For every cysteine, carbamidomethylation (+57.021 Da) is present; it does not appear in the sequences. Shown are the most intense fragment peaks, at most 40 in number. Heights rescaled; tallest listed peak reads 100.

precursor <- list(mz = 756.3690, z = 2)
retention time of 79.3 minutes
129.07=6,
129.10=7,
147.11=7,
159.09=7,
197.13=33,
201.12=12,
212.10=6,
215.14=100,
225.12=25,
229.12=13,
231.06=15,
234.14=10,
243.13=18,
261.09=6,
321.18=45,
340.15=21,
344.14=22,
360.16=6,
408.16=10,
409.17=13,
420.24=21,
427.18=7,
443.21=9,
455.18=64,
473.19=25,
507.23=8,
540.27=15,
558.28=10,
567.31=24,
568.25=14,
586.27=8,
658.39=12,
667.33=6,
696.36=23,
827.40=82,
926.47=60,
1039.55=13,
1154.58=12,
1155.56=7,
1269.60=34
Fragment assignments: {"y1 +K": 147.11, "y2 +S": 234.14, "y3 +S": 321.18, "y4 +V": 420.24, "y5 +F": 567.31, "y6 +E": 696.36, "y7 +M": 827.40, "y8 +V": 926.47, "y9 +L": 1039.55, "y10 +D": 1154.58, "y11 +D": 1269.60, "b2 +EI": 243.13, "b4 +DD": 473.19, "b5 +L": 586.27, "y1-H2O": 129.10, "b2-H2O": 225.12, "b3-H2O": 340.15, "b4-H2O": 455.18, "b6-H2O": 667.33, "a2": 215.14, "a5": 558.28, "int(ID-CO)": 201.12, "int(ID)": 229.12, "int(DD)": 231.06, "int(ME)": 261.09, "int(IDD)": 344.14, "int(VME)": 360.16, "int(MEF)": 408.16, "int(DDLV)": 443.21, "int(VMEF)": 507.23}
Peptide call: EIDDLVMEFVSSK, 0.99
PTMs: none
Formula: C66H106N14O24S
Precursor error: +0.6 ppm
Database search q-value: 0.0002
Taxon: Psylliodes chrysocephalus
Precursor neutral mass: 1510.723 Da

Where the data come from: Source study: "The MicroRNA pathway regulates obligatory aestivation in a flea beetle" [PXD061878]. The sample was taken from Psylliodes chrysocephalus. Sample details: material: whole body, adult females (pool of 4). Proteins were subjected to digestion with trypsin. Note that the data were acquired on Q Exactive with HCD fragmentation.